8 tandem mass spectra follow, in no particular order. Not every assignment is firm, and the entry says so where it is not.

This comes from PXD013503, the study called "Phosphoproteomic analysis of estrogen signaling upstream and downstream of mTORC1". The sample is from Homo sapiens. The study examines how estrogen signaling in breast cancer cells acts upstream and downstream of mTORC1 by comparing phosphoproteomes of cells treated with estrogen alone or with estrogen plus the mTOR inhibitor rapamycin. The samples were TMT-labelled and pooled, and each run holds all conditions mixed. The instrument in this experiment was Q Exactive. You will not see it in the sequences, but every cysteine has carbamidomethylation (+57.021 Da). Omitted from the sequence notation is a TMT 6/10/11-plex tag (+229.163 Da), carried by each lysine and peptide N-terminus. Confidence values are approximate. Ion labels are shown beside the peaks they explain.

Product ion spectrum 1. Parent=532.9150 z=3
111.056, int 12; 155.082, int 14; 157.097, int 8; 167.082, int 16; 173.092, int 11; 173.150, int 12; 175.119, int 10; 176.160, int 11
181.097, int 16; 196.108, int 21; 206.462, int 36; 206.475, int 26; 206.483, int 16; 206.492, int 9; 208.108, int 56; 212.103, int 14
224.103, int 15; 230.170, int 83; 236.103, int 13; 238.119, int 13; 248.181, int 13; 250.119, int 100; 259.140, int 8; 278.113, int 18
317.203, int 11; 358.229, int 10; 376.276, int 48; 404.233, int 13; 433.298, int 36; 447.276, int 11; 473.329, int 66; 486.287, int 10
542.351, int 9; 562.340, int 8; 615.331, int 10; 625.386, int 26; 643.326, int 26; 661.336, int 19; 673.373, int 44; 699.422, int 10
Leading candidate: no confident match

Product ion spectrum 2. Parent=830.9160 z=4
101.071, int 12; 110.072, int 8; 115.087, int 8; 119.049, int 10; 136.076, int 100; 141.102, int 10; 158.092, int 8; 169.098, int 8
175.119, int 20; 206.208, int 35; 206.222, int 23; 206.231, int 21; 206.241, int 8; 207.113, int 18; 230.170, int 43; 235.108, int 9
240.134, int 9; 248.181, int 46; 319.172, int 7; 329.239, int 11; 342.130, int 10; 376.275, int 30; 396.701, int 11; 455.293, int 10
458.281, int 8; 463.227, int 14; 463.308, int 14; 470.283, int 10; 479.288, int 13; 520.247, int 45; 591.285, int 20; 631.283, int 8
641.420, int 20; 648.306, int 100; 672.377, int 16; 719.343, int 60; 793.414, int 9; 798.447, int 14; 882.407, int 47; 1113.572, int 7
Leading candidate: unidentified

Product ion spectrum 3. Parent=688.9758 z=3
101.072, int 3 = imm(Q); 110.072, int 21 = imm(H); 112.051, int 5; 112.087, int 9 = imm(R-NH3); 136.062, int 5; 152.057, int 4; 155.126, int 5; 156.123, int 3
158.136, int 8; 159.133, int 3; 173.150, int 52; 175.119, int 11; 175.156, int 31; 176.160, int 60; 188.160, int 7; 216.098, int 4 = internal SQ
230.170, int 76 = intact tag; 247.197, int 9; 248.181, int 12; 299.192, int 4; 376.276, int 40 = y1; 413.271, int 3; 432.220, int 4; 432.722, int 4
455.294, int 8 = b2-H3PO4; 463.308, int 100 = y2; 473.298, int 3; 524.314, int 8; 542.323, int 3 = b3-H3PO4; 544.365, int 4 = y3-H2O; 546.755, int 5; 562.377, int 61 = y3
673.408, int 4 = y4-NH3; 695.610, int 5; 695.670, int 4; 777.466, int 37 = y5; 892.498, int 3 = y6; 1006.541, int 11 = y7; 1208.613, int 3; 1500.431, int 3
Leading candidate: S[+79.9663]RSHS[+79.9663]DNDSQVSK
Probability correct: 0.55
Runners-up: SRS[+79.9663]HS[+79.9663]DNDSQVSK (confidence 0.35); S[+79.9663]RS[+79.9663]HSDNDSQVSK (confidence 0.10)
Localization is not certain.

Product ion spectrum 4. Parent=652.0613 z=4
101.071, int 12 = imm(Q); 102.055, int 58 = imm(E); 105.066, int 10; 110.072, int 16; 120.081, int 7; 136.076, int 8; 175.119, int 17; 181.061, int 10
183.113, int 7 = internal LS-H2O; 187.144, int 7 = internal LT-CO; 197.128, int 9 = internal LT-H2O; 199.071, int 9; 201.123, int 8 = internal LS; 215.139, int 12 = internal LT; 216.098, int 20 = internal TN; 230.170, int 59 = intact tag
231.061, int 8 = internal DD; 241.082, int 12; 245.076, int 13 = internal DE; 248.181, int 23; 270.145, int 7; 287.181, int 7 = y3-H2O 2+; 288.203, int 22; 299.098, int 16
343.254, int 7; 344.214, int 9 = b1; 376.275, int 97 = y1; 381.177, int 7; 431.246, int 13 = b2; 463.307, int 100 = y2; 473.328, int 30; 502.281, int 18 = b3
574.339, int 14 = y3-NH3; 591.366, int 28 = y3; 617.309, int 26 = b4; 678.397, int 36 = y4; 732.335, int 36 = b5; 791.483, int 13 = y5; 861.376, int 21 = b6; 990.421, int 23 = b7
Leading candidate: NSADDEELTNDS[+79.9663]LTLSQSK
Probability correct: 0.50
Runners-up: NSADDEELT[+79.9663]NDSLTLSQSK (confidence 0.25); NSADDEELTNDSLT[+79.9663]LSQSK (confidence 0.20)
Localization is not certain.

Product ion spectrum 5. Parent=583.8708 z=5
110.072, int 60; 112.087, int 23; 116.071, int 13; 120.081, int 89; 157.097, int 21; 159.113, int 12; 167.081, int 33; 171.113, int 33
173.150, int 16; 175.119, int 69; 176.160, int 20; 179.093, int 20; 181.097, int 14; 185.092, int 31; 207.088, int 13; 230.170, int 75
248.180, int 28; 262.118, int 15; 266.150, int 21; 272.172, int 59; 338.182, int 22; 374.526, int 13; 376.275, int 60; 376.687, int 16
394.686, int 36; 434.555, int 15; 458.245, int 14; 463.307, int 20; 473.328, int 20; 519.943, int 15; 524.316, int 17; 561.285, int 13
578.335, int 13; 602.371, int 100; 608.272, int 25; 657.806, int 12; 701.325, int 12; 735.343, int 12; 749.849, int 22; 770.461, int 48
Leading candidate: not identified

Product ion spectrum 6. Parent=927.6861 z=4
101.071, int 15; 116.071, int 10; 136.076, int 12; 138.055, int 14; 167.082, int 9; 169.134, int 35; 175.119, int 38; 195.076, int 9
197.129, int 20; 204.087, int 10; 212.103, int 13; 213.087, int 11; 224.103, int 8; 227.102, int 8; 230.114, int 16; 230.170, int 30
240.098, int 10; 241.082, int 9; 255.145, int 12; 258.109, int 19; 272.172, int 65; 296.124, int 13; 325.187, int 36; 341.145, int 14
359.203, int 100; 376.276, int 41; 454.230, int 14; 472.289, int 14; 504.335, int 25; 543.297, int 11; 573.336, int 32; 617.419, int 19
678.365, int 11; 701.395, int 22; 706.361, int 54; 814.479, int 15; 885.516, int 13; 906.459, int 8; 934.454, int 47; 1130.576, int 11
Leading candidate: unidentified

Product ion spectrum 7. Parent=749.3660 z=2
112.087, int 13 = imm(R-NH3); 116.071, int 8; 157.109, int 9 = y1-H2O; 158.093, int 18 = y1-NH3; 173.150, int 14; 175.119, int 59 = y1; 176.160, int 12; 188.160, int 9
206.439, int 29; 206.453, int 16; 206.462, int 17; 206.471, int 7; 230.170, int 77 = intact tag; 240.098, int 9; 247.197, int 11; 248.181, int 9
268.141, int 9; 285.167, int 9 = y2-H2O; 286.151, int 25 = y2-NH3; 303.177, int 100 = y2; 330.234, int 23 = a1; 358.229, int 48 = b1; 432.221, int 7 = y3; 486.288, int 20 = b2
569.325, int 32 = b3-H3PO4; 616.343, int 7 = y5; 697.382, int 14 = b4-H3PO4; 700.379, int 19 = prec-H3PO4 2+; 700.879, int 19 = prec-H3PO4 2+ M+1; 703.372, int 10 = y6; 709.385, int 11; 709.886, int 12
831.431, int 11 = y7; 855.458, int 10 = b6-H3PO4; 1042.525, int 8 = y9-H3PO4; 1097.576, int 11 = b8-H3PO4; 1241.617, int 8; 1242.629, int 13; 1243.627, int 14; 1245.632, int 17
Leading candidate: QQT[+79.9663]QSALEQR
Probability correct: 0.99
Runners-up: n/a

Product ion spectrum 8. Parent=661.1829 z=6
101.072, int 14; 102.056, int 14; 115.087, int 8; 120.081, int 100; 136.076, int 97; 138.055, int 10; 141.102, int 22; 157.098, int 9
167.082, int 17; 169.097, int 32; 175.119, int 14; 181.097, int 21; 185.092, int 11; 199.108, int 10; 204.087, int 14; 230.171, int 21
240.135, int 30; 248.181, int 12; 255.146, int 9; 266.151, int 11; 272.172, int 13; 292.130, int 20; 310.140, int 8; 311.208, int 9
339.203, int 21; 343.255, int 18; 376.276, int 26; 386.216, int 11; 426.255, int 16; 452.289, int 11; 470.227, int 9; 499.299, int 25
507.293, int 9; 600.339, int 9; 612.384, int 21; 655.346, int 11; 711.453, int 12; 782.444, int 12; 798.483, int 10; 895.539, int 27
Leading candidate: no reliable match